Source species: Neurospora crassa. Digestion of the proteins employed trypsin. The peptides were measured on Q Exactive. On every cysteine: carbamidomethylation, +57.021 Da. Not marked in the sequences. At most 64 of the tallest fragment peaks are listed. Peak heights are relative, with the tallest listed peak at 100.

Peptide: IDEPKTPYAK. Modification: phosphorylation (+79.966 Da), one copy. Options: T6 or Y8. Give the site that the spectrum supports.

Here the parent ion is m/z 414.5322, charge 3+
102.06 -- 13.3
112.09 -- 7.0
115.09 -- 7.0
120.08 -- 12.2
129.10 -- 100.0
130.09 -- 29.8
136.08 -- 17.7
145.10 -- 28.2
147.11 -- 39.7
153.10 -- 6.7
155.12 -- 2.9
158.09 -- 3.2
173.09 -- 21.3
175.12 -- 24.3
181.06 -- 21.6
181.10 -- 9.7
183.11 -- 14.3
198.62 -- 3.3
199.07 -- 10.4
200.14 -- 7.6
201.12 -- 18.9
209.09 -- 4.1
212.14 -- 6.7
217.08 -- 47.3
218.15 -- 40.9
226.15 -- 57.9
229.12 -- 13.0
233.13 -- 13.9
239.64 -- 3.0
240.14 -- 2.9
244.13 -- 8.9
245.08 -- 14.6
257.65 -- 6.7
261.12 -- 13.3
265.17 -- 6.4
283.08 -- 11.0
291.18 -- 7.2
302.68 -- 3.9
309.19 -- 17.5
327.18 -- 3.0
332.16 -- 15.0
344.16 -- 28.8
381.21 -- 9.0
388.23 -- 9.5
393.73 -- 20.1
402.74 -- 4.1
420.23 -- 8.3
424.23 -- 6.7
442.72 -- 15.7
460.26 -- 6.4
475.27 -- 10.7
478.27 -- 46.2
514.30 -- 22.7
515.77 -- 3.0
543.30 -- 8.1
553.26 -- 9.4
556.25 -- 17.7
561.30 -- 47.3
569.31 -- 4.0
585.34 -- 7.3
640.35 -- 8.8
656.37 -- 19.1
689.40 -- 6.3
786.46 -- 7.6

For y4 2+ at 239.64, y3 at 381.21 and y4 at 478.27, T6 gives a match and placement on Y8 gives none. The modified residue is T6: IDEPKT[Phospho]PYAK.

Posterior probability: 0.99
Peak assignments:
ion	m/z
immonium E	102.06
y1-H2O	129.10
y1-NH3	130.09
immonium Y	136.08
y1	147.11
y2-H2O	200.14
a2	201.12
y2	218.15
b2	229.12
y4 2+	239.64
int PYA	332.16
y3	381.21
y7-H3PO4 2+	393.73
y7 2+	442.72
y4-H2O	460.26
y4	478.27
y9-H3PO4 2+	515.77
y5-H3PO4	561.30
y6-H3PO4	689.40
y7-H3PO4	786.46